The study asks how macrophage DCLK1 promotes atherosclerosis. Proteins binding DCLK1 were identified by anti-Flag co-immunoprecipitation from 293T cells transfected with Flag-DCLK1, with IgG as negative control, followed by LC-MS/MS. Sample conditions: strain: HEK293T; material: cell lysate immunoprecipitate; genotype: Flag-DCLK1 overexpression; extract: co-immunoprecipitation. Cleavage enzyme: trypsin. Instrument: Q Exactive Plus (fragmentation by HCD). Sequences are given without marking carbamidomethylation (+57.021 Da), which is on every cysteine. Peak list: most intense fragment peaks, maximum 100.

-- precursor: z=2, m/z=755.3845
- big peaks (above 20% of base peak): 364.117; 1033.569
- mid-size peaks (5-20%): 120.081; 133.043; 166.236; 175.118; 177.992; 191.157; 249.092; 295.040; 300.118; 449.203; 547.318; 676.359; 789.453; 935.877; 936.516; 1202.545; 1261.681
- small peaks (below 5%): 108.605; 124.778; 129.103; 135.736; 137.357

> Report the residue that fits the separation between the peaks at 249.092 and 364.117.
The separation is 115.025, consistent with aspartate (D) at residue mass 115.027.

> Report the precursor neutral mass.
It comes to 1508.754 Da, via (m/z − 1.00728) × 2.

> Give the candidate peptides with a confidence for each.
TM(+15.99)DLPFLEASTLR
Confidence: near certain
Could also be: none close

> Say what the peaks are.
120.081 [imm(F)]; 175.118 [y1]; 249.092 [b2]; 300.118 [b3-CH4SO]; 364.117 [b3]; 547.318 [y5]; 676.359 [y6]; 789.453 [y7]; 936.516 [y8]; 1033.569 [y9]; 1261.681 [y11]